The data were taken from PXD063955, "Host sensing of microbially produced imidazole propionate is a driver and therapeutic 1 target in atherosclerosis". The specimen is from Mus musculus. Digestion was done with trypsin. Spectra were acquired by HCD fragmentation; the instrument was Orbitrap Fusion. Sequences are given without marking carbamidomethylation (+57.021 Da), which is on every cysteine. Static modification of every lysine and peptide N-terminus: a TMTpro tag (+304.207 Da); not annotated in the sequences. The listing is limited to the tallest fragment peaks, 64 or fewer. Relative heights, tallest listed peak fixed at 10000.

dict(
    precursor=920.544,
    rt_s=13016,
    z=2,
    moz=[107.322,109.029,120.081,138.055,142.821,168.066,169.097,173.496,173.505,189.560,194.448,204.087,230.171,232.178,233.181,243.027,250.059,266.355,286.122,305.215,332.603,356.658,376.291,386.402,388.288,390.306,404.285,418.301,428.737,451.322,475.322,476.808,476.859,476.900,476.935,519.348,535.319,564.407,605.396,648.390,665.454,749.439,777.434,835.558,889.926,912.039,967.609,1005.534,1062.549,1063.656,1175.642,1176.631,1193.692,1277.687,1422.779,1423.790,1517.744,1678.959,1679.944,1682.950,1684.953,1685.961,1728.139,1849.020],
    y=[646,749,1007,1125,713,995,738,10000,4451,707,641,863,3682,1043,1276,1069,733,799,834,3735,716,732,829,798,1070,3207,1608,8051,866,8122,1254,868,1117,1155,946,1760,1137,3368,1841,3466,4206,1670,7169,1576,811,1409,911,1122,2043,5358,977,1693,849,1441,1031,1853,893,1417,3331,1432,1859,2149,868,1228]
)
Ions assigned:
451.322	y1
564.407	y2
665.454	y3
835.558	y5
1063.656	y7
1422.779	y10
418.301	b1
519.348	b2
648.390	b3
777.434	b4
1005.534	b6
1062.549	b7
1175.642	b8
390.306	a1
749.439	a4
912.039	parent-NH3^2
286.122	internal PMG
305.215	intact tag
Matches: {"ITEEPMGITLK": "99%"}
Mods: only the fixed ones
Elemental formula: C70[13C]14H144N14[15N]4O24S
Intensity explained: 47%
Backbone bonds with an ion: 9 of 10
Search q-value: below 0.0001
Order taken from the database: P5-M6